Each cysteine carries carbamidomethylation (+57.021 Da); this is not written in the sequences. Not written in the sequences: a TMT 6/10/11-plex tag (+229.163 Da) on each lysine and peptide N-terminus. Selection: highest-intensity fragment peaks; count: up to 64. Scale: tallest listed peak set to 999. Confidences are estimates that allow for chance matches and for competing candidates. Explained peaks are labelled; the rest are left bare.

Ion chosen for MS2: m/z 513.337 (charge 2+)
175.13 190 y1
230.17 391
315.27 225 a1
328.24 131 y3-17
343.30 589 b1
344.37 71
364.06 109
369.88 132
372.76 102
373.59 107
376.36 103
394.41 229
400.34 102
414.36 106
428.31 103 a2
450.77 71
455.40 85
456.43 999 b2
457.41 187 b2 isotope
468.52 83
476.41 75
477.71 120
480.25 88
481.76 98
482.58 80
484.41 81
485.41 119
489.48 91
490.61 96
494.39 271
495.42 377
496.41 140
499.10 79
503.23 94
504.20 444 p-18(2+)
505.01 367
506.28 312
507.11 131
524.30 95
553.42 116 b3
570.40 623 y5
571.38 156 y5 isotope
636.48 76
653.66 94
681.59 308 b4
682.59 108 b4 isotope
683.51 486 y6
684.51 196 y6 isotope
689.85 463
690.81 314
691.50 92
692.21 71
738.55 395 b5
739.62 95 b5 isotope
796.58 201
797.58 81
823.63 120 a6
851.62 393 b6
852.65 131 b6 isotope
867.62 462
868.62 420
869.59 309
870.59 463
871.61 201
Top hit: LLPQGLR - 98%
Chemical formula: C44[13C]4H85N12[15N]O11 | Explained intensity: 44% | Bond coverage: 6 of 6 | Taxon: Synechococcus elongatus | Measured neutral mass: 1024.659 Da | Residues the ladder does not order: none

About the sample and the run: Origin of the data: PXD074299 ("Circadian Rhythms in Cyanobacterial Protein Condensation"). The biological material was derived from Synechococcus elongatus PCC 7942 = FACHB-805. Sample details: strain: PCC 7942; time: dusk; extract: soluble supernatant fraction. Digestion protease: trypsin. Which instrument and fragmentation? Orbitrap Fusion Lumos and CID. The fragment scans are low resolution (about ±0.5 m/z).